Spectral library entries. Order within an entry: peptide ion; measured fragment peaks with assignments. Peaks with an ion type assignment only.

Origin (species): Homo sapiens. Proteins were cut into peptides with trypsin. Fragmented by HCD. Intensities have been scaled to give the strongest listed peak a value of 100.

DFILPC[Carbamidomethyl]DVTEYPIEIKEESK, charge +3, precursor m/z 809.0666
102.056 <6> = E immonium / 120.081 <40> = F immonium / 129.102 <31> = y1-H2O / 130.086 <7> = y1-NH3 / 133.043 <6> = C(cam) immonium /
136.076 <30> = Y immonium / 147.112 <10> = y1 / 199.181 <8> = IL-CO internal / 201.123 <10> = VT internal / 227.175 <6> = IL internal /
230.095 <5> = PC[Carbamidomethyl]-CO internal / 234.145 <9> = y2 / 235.107 <48> = a2 / 258.089 <13> = PC[Carbamidomethyl] internal / 263.102 <100> = b2 /
340.186 <6> = PIE internal / 348.192 <6> = a3 / 373.116 <28> = PC[Carbamidomethyl]D internal / 376.185 <55> = b3 / 472.185 <18> = PC[Carbamidomethyl]DV internal /
492.227 <5> = y4 / 536.797 <6> = y9++ / 620.326 <12> = y5 / 702.274 <9> = PC[Carbamidomethyl]DVTE internal / 733.401 <10> = y6 /
862.458 <12> = y7 / 960.440 <6> = b8 / 968.962 <35> = y16++ / 1025.505 <10> = y17++ / 1072.589 <32> = y9 /
1235.649 <16> = y10 / 1364.700 <6> = y11 / 1465.745 <10> = y12
Certainty: 99%